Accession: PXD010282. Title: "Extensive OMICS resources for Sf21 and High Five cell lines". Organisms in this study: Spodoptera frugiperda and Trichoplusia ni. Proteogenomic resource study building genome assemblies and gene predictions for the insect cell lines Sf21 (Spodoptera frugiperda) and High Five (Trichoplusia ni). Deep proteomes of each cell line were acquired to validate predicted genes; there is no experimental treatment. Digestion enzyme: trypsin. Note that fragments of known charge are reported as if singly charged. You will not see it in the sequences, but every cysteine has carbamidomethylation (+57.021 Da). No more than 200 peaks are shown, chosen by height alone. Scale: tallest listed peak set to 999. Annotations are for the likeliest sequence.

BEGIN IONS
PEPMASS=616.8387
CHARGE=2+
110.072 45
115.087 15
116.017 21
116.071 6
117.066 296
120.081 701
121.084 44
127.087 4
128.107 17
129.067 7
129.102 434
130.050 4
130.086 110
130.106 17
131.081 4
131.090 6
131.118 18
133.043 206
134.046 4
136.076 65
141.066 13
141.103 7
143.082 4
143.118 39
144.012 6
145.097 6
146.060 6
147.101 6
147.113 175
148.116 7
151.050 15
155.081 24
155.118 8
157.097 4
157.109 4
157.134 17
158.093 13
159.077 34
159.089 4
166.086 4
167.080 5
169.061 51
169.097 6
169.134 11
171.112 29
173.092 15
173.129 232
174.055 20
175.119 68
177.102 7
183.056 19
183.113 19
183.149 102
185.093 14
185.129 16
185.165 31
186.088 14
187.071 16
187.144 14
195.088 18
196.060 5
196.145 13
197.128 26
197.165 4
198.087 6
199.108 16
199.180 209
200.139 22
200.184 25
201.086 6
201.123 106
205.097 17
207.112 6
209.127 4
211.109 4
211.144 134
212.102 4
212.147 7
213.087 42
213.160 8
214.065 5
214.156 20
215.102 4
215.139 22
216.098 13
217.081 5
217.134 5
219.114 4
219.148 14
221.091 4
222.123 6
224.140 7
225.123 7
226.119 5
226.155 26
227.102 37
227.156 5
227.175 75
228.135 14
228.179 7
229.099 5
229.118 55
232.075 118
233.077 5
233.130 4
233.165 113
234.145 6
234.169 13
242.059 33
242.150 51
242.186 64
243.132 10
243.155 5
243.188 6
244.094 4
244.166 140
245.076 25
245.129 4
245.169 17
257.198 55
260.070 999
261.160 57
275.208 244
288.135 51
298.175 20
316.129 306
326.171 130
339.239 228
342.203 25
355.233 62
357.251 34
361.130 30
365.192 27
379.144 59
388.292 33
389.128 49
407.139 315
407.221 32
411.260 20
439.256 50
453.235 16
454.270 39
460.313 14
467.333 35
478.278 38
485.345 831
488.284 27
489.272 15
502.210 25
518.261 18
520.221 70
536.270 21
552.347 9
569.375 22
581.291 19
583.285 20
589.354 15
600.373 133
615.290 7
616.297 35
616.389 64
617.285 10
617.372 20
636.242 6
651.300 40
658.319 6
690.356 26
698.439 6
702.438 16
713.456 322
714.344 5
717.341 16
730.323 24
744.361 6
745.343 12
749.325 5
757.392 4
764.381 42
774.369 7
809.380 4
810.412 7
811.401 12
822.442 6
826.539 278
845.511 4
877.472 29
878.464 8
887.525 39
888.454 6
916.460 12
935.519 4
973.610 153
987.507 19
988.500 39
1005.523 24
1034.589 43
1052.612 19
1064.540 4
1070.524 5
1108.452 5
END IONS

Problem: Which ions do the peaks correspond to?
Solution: 120.081 -> immonium F | 121.084 -> immonium F M+1 | 129.102 -> y(1)-H2O | 130.086 -> y(1)-NH3 | 130.106 -> y(1)-H2O M+1 | 131.090 -> y(1)-NH3 M+1 | 133.043 -> immonium C(cam) | 134.046 -> immonium C(cam) M+1 | 147.113 -> y(1) | 148.116 -> y(1) M+1 | 183.149 -> internal PL-CO | 185.093 -> internal DP-CO | 199.180 -> internal II-CO | 200.184 -> internal II-CO M+1 | 201.123 -> internal ID-CO | 211.144 -> internal PL | 212.147 -> internal PL M+1 | 213.087 -> internal DP | 227.175 -> internal II | 228.179 -> internal II M+1 | 229.118 -> internal ID | 232.075 -> a(2) | 233.077 -> a(2) M+1 | 233.165 -> internal FI-CO | 234.169 -> internal FI-CO M+1 | 242.059 -> b(2)-H2O | 242.186 -> internal LK | 243.188 -> internal LK M+1 | 257.198 -> y(2)-H2O | 260.070 -> b(2) | 261.160 -> internal FI | 275.208 -> y(2) | 326.171 -> internal IDP | 339.239 -> internal PLK | 342.203 -> internal IID | 379.144 -> a(3) | 388.292 -> y(3) | 389.128 -> b(3)-H2O | 407.139 -> b(3) | 439.256 -> internal IIDP | 454.270 -> internal DPLK | 467.333 -> y(4)-H2O | 485.345 -> y(4) | 489.272 -> internal FIID | 502.210 -> b(4)-H2O | 520.221 -> b(4) | 600.373 -> y(5) | 713.456 -> y(6) | 730.323 -> b(6)-H2O | 826.539 -> y(7) | 973.610 -> y(8)

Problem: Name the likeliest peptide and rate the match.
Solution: [Formyl]-ACFIIDPLKK - probable